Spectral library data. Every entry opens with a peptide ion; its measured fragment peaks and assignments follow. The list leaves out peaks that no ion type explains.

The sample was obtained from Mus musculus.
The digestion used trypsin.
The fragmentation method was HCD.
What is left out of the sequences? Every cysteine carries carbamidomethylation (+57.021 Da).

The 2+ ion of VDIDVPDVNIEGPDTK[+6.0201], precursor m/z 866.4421
135.122; 10 y1-H2O
187.108; 24 a2
215.103; 59 b2
254.181; 12 y2
312.155; 12 internal-DVP
328.186; 15 b3
344.145; 44 internal-DID
426.198; 9 internal-PDVN
443.214; 65 b4
523.282; 38 y5
595.803; 9 y11 2+
634.315; 8 y6-H2O
652.325; 19 y6
879.452; 10 y8
978.520; 15 y9
1190.599; 100 y11
Match confidence: confident